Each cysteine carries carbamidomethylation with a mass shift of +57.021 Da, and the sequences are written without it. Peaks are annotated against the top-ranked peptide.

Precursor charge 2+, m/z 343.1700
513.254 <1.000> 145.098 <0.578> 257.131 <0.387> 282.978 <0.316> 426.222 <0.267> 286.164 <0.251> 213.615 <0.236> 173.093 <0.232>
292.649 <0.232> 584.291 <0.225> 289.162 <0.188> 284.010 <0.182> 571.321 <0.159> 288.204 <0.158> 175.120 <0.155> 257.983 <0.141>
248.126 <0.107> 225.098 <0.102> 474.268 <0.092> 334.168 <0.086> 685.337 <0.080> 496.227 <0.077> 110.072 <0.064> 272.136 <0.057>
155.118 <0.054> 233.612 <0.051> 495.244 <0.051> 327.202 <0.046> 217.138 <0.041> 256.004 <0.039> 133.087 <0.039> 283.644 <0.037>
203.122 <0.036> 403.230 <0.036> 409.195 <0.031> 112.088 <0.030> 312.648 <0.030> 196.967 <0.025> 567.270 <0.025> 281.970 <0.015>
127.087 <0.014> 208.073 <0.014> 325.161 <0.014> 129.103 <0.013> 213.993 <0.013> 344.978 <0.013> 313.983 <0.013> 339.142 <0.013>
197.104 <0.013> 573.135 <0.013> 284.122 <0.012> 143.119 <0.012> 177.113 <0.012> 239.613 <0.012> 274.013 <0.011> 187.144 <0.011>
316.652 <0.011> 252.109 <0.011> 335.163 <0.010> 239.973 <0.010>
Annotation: 175.120: y1, 289.162: y2, 426.222: y3, 513.254: y4, 257.131: y4^2, 584.291: y5, 292.649: y5^2, 173.093: b2, 272.136: y2-17, 409.195: y3-17, 495.244: y4-18, 496.227: y4-17, 248.126: y4-18^2, 567.270: y5-17, 283.644: y5-18^2, 145.098: a2, 334.168: parent-18^2, 685.337: parent, 197.104: int SH-28, 225.098: int SH, 252.109: int HN, 339.142: int SHN, 110.072: immonium H, 112.088: immonium R-17
Peptide call: TASHNR
Estimated confidence: 90%
Could also be: none in contention
Chemical formula: C26H44N12O10
Backbone bonds with an ion: 5 of 5
Observed mass: 684.325 Da

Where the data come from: The biological material was derived from Homo sapiens. Fragmentation technique: HCD.